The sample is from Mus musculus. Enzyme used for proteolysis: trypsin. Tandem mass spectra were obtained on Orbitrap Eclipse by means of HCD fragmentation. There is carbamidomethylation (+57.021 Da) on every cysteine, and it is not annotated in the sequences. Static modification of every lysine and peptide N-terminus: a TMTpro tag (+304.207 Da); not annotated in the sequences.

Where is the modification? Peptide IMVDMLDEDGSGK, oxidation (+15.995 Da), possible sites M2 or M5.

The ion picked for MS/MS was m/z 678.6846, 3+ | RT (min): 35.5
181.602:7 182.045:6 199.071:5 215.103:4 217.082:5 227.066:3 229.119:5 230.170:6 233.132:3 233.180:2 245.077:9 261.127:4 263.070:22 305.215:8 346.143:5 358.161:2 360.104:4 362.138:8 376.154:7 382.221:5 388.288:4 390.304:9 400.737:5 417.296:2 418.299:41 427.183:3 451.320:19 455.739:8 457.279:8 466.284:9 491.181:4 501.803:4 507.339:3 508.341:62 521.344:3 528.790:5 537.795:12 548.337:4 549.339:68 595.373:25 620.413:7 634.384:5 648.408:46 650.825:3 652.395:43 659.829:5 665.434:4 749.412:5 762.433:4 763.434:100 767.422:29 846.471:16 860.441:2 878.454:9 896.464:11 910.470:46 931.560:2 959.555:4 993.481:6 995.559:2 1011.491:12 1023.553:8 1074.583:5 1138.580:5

M5 accounts for b2 at 549.339, b3 at 648.408 and b4 at 763.434, which M2 cannot do. The site is M5, that is, IMVDM[Oxidation]LDEDGSGK.

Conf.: confident, 99%
Explained peaks: 763.434 -> b4; 549.339 -> b2; 508.341 -> y2; 648.408 -> b3; 910.470 -> b5; 652.395 -> y4; 418.299 -> b1; 767.422 -> y5; 595.373 -> y3; 263.070 -> internal DM[Oxidation]; 451.320 -> y1; 846.471 -> b5-CH4SO; 1011.491 -> y7; 896.464 -> y6; 878.454 -> y6-H2O; 245.077 -> internal DE; 390.304 -> a1; 305.215 -> tag ion; 362.138 -> internal VDM[Oxidation]; 1023.553 -> b6; 376.154 -> internal DM[Oxidation]L; 620.413 -> a3; 993.481 -> y7-H2O; 634.384 -> y4-H2O; 749.412 -> y5-H2O; 229.119 -> internal LD; 1138.580 -> b7; 346.143 -> internal MVD; 217.082 -> internal DE-CO; 1074.583 -> b7-CH4SO; 491.181 -> internal DM[Oxidation]LD; 215.103 -> internal VD; 360.104 -> internal DED; 959.555 -> b6-CH4SO; 261.127 -> internal M[Oxidation]L; 521.344 -> a2; 233.132 -> internal M[Oxidation]L-CO; 227.066 -> internal DE-H2O; 358.161 -> internal LDE; 995.559 -> a6